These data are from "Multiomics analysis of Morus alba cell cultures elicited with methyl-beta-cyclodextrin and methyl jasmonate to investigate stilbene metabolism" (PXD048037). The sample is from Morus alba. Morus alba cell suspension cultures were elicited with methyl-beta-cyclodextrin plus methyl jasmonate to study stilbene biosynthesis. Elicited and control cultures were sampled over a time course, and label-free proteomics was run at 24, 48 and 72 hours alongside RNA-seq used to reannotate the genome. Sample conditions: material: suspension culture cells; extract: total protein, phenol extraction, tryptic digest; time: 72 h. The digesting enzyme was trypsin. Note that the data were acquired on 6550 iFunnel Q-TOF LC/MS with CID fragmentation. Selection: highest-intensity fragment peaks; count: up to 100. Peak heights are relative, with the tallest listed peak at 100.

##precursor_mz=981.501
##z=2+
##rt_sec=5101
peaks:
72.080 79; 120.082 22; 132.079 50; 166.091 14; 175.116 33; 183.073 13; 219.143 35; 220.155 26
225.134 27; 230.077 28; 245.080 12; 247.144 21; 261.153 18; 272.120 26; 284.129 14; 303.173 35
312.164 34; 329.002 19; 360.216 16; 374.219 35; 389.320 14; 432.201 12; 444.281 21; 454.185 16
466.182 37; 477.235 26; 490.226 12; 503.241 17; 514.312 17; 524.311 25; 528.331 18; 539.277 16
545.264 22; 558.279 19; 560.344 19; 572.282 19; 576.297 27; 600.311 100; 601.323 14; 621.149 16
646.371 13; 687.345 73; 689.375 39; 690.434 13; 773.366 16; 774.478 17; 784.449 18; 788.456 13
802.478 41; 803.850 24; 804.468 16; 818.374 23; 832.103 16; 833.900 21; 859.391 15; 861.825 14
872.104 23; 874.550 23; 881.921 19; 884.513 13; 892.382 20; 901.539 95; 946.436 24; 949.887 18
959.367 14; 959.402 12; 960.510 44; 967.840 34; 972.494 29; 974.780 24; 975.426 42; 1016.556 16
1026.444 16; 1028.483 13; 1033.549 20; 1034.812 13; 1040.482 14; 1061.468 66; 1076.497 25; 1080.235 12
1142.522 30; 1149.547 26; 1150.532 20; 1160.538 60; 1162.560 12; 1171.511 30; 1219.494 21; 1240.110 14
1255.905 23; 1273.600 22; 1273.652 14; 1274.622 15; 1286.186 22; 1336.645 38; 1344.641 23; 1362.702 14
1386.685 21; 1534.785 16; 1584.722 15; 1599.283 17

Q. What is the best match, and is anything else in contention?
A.
#1 VFISELLVDQMSPEAQR 0.99

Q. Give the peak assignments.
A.
600.311 y5
901.539 b8
72.080 immonium V
687.345 y6
1061.468 y9
1160.538 y10
802.478 b7
689.375 b6
374.219 y3
303.173 y2
175.116 y1
1142.522 y10-H2O
972.494 p-H2O^2
576.297 b5
477.235 int(FISE)
946.436 y8
818.374 y7
120.082 immonium F
1273.600 y11
1386.685 y12
247.144 b2
784.449 b7-H2O
774.478 a7
1016.556 b9
1362.702 b12

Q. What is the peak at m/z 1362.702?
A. m/z 1362.702 is labelled b12, which refers to the first 12 residues (VFISELLVDQMS), charge 1+.